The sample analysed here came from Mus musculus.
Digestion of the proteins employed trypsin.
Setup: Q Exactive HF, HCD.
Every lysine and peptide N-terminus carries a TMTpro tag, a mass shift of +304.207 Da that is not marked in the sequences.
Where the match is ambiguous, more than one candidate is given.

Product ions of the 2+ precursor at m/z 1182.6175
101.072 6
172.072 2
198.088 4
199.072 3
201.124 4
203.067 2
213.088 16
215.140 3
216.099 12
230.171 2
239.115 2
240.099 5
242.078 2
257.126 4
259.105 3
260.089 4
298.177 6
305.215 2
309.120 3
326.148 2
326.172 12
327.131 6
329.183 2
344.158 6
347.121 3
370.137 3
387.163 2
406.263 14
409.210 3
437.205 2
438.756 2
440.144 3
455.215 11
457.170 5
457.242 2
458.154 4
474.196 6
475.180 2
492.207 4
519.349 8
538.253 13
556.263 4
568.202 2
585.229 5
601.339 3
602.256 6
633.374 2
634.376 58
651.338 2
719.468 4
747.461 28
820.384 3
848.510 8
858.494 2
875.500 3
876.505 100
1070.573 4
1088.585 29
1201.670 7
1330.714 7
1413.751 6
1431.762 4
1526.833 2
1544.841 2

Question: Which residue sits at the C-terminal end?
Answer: Serine, S.

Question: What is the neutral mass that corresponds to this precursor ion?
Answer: 2363.220 Da; that is (m/z − 1.00728) times 2.

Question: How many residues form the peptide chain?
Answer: The peptide has 19 residues.

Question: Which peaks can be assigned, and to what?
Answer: b5 at 876.505, b3 at 634.376, b7 at 1088.585, b4 at 747.461, internal PD at 213.088, b1 at 406.263, internal PDI at 326.172, internal SQ at 216.099, internal DIEP at 455.215, b2 at 519.349, a5 at 848.510, b8 at 1201.670, b9 at 1330.714, y5-H2O at 474.196, y6-H2O at 602.256, Q immonium at 101.072, internal SQQ at 344.158, b10-H2O at 1413.751, y5 at 492.207, internal SQ-H2O at 198.088, internal LS at 201.124, internal PDIET at 556.263, internal QQ at 257.126, y3-NH3 at 260.089, b7-H2O at 1070.573, b10 at 1431.762, a4 at 719.468, y3-H2O at 259.105, y4-NH3 at 347.121, y8 at 820.384, internal TL at 215.140, internal LSQ at 329.183, internal SQQ-H2O at 326.148, y2-NH3 at 203.067, internal QSGN at 387.163, cleaved tag at 305.215, internal LSQQ at 457.242, b11-H2O at 1526.833, b11 at 1544.841, b5-H2O at 858.494, internal GN at 172.072, y5-NH3 at 475.180

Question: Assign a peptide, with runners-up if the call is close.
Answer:
* TIDIEPDIETLLSQQSGNS (confident, 99%)

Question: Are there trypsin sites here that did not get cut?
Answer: Missed sites: 0.

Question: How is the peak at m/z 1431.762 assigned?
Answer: The ion b10 accounts for m/z 1431.762: the first 10 residues (TIDIEPDIET), charge 1+.

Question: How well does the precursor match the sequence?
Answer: The computed m/z is 1182.6087; the error is therefore +7.4 ppm.